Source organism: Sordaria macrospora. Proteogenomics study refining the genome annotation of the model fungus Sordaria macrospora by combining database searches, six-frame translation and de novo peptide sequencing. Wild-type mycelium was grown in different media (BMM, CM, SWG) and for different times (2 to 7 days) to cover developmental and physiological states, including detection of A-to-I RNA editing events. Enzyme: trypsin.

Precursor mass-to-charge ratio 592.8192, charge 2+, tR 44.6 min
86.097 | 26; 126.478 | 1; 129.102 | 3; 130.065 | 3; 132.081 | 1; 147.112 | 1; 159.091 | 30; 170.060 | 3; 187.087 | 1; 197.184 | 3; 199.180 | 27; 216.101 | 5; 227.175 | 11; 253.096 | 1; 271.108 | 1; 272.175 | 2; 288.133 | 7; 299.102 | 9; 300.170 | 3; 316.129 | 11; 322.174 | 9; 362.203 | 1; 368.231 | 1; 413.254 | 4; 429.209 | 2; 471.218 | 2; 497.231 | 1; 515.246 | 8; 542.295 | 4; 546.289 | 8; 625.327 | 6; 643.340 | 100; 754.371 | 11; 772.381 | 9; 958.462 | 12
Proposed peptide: LLWEPPSSQK, 99%
Molecular formula: C55H85N13O16 | Theoretical neutral mass: 1183.6237 Da | Mass error: +0.1 ppm | Bond coverage: 6 of 9 | Protein's organism: Sordaria macrospora | Measured neutral mass: 1183.624 Da | Order not shown by the fragments: P6-S7, S8-Q9
What each peak is:
86.097 imm. L/I
129.102 y1-H2O+
147.112 y1+
159.091 imm. W
199.180 a2+
227.175 b2+
272.175 internal LW-CO
288.133 internal WE-CO
300.170 internal LW
316.129 internal WE
322.174 y6++
362.203 y3+
413.254 b3+
429.209 internal LWE
471.218 y8-NH3++
497.231 internal PPSSQ
542.295 b4+
546.289 y5+
625.327 y6-H2O+
643.340 y6+
754.371 y7-H2O+
772.381 y7+
958.462 y8+